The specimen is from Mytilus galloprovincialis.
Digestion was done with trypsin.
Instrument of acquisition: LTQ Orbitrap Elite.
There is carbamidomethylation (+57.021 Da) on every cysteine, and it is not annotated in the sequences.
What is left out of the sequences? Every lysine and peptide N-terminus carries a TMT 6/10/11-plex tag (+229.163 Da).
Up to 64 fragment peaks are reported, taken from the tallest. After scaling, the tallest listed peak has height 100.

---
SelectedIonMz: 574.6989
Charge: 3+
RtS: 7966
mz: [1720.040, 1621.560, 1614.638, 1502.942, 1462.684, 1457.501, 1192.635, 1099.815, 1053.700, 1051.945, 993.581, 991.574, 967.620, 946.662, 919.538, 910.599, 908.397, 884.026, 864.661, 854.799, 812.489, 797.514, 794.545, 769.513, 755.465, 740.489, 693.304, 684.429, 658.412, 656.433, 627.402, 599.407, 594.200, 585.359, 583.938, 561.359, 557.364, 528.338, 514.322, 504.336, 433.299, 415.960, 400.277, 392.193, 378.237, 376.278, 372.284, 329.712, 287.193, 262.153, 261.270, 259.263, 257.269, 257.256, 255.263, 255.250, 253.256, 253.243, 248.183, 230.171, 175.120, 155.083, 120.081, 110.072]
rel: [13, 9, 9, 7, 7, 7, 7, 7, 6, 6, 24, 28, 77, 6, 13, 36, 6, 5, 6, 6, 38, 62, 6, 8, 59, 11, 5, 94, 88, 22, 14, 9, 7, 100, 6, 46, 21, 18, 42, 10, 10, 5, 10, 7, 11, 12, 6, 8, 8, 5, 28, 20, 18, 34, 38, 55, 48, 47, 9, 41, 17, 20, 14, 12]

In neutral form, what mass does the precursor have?
Neutral mass: 1721.075 Da; formula: (m/z − 1.00728) × 3.

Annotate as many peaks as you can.
376.278 [y1], 433.299 [y2], 504.336 [y3], 561.359 [y4], 658.412 [y5], 329.712 [y5^2], 755.465 [y6], 378.237 [y6^2], 812.489 [y7], 287.193 [b1], 400.277 [b2], 514.322 [b3], 585.359 [b4], 684.429 [b5], 797.514 [b6], 910.599 [b7], 967.620 [b8], 372.284 [a2], 557.364 [a4], 656.433 [a5], 769.513 [a6], 155.083 [int(GP)], 230.171 [tag ion]

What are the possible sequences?
GINAVLLGPPGAGK
P(correct): 0.99

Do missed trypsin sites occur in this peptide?
Zero missed sites.

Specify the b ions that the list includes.
b1, b2, b3, b4, b5, b6, b7 and b8.

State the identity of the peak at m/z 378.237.
The annotation at m/z 378.237 is y6^2, which stands for the last 6 residues (PPGAGK), charge 2+.

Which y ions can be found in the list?
y1, y2, y3, y4, y5, y6 and y7.